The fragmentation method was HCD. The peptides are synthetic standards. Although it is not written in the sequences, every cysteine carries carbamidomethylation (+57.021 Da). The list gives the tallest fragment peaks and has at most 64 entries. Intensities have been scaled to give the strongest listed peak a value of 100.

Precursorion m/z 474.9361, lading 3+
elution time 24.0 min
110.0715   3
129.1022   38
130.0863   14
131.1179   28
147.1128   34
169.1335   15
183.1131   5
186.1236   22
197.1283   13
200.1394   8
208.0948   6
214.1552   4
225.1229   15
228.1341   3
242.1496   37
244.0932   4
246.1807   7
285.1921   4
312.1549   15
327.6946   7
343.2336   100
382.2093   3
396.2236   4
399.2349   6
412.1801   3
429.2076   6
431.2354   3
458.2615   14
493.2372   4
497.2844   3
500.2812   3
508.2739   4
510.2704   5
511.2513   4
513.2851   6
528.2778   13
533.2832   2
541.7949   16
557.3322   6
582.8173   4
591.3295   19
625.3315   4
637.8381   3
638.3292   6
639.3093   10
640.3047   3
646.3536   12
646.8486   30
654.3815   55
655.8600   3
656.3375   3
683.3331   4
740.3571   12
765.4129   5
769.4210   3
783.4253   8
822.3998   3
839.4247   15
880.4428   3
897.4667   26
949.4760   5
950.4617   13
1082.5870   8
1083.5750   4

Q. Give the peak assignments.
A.
ion	m/z
y1 +K	147.11
y2 +V	246.18
y3 +P	343.23
y4 +D	458.26
y5 +V	557.33
y6 +P	654.38
y6^2	327.69
y7 +E	783.43
y8 +N	897.47
y9^2 +K	513.29
y10 +G	1082.59
y10^2	541.79
y11^2 +V	591.33
b2 +IQ	242.15
b7	769.42
y1-18	129.10
y1-17	130.09
y7-18	765.41
y8-17	880.44
y10-17^2	533.28
y11-17^2	582.82
y12-18^2	646.35
y12-17^2	646.85
b2-17	225.12
a2	214.16
internal-PV-28	169.13
internal-GK	186.12
internal-PV	197.13
internal-QV-28	200.14
internal-QV	228.13
internal-NE	244.09
internal-VGK	285.19
internal-PVD	312.15
internal-VGKN	399.23
internal-GKNE	429.21
internal-PVDPV	508.27

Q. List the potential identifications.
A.
* IQVGKNEPVDPVK	high, 99%

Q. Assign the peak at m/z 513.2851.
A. The peak at m/z 513.2851 is y9^2: the last 9 residues (KNEPVDPVK), charge 2+.

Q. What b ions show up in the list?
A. b2 and b7.

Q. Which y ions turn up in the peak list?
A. y1, y2, y3, y4, y5, y6, y7, y8, y9, y10 and y11.